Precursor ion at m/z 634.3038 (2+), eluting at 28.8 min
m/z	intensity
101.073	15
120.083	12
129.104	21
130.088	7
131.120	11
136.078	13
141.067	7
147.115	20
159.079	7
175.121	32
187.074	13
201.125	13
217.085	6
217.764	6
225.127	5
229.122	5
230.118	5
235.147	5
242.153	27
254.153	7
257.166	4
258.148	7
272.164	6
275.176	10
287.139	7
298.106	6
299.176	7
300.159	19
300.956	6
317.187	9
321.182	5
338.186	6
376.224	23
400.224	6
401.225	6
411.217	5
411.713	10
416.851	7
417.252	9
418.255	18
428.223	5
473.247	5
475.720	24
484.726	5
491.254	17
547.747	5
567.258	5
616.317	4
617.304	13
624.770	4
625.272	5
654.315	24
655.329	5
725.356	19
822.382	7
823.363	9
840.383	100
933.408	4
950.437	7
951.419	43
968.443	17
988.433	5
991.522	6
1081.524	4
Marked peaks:
840.383: y7
951.419: y8-NH3
242.153: internal-IQ
475.720: y8-H2O^2
654.315: y5
376.224: y3
129.104: y1-H2O
147.115: y1
300.159: b3
725.356: y6
968.443: y8
491.254: y4
101.073: immonium Q
201.125: internal-DI-CO
136.078: immonium Y
187.074: b2
275.176: y2
823.363: y7-NH3
159.079: a2
258.148: y2-NH3
950.437: y8-H2O
130.088: y1-NH3
822.382: y7-H2O
272.164: a3
400.224: a4
217.085: internal-DT
428.223: b4
229.122: internal-DI
473.247: y4-H2O
484.726: y8^2
230.118: internal-TQ
1081.524: y9
257.166: y2-H2O
Proposed peptides:
1. ADIQN[Deamidated]AYDTQK [0.99]
Calculated mass: 1266.5728 Da | Precursor mass error: +16.0 ppm | Backbone bonds with an ion: 9 of 10 | Precursor neutral mass: 1266.593 Da | Residues the ladder does not order: A1-D2

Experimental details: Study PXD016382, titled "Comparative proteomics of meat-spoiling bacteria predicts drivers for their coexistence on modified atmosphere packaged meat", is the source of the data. Sample details: material: bacterial cells; medium: meat simulation medium; time: exponential growth phase. Digestion was done with trypsin. Measured on Q Exactive HF-X (HCD).